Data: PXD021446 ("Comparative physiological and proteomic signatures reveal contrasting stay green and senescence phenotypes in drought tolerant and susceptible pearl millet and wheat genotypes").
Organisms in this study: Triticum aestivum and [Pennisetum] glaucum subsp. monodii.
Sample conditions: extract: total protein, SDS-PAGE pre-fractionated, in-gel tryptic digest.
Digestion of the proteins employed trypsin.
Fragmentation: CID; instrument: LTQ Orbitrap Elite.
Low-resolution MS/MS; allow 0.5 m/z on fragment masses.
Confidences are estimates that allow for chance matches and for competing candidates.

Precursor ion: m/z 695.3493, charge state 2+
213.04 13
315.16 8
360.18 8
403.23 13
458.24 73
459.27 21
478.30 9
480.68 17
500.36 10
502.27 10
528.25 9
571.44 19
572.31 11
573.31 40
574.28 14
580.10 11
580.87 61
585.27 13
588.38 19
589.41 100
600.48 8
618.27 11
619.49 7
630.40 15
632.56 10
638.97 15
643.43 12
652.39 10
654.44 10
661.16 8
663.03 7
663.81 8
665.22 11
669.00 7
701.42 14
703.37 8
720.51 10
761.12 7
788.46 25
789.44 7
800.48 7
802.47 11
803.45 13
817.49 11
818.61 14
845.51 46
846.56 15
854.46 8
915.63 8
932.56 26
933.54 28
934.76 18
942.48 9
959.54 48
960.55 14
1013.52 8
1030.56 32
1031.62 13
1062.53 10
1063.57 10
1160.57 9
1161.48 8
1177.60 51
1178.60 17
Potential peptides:
* IVFANGSQDPWR (almost certain)
Mods: none
Chemical formula: C63H92N18O18
Calculated mass: 1388.6837 Da
Error: +0.3 ppm
Bond coverage: 9 of 11
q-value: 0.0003
Ions assigned: 589.41 -> y10^2+ | 458.24 -> y3 | 1177.60 -> y10 | 959.54 -> y8 | 845.51 -> y7 | 573.31 -> y4 | 1030.56 -> y9 | 932.56 -> b9 | 788.46 -> y6 | 459.27 -> y3 13C | 1178.60 -> y10 13C | 638.97 -> y11^2+ | 846.56 -> y7 13C | 701.42 -> y5 | 960.55 -> y8 13C | 574.28 -> y4 13C | 1031.62 -> y9 13C | 817.49 -> b8 | 942.48 -> y8-17 | 1160.57 -> y10-17 | 1013.52 -> y9-17 | 360.18 -> b3 | 1161.48 -> y10-17 13C | 789.44 -> y6 13C | 800.48 -> b8-17